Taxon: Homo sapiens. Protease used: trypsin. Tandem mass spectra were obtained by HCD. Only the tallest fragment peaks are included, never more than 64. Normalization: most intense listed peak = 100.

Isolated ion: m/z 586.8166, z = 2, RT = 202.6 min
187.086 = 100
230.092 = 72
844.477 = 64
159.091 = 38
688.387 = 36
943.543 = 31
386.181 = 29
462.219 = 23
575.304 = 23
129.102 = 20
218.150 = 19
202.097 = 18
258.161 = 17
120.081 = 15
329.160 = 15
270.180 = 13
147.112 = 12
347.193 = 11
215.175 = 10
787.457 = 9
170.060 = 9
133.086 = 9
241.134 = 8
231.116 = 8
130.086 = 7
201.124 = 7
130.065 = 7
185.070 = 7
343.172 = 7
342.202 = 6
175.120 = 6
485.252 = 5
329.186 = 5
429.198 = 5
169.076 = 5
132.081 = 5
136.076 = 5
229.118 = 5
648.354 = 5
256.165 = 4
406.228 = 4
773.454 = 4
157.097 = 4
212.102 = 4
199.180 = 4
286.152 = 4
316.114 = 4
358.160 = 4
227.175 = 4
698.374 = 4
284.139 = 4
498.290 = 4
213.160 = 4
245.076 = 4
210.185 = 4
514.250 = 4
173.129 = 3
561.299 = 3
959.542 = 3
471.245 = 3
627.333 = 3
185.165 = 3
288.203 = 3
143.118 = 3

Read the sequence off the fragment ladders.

The uncharged mass of the precursor at m/z 586.8166 (2+) is 1171.619 Da.

With water plus a proton (19.018) as the starting point, the y ladder from the C-terminus reads:
y1 147.112: +128.094 = K
y2 218.150: +71.038 = A
y3 347.193: +129.043 = E
y4 462.219: +115.026 = D
y5 575.304: +113.085 = L/I
y6 688.387: +113.083 = L/I
y7 787.457: +99.070 = V
y8 844.477: +57.020 = G
y9 943.543: +99.066 = V
What remains between the final y ion and the whole peptide (MH+)? 229.08 = a gap that could be D + N

b series, N-terminal residue first, counted from a proton (1.007):
b 230.092: +229.085 = a gap that could be D + N
b 329.160: +99.068 = V
b 386.181: +57.021 = G
b 485.252: +99.071 = V

What the steps support is [229.085]VGVLLDEAK; they leave the rest open. Any L could be I.

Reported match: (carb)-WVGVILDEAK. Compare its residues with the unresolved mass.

Gap 229.085 -> (carb)-W (229.085)
The whole peptide comes to 1171.624 Da, against 1171.619 measured.

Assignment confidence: 0.99
Assigned peaks:
| m/z | ion |
|---|---|
| 147.112 | y1 |
| 218.150 | y2 |
| 347.193 | y3 |
| 462.219 | y4 |
| 575.304 | y5 |
| 688.387 | y6 |
| 787.457 | y7 |
| 844.477 | y8 |
| 943.543 | y9 |
| 230.092 | b1 |
| 329.160 | b2 |
| 386.181 | b3 |
| 485.252 | b4 |
| 129.102 | y1-18 |
| 130.086 | y1-17 |
| 201.124 | y2-17 |
| 329.186 | y3-18 |
| 202.097 | a1 |
| 157.097 | int VG |
| 185.165 | int VI-28 |
| 199.180 | int IL-28 |
| 213.160 | int VI |
| 227.175 | int IL |
| 229.118 | int LD |
| 245.076 | int DE |
| 256.165 | int VGV |
| 270.180 | int GVI |
| 316.114 | int DEA |
| 342.202 | int ILD |
| 358.160 | int LDE |
| 429.198 | int LDEA |
| 471.245 | int ILDE |
| 159.091 | immonium W |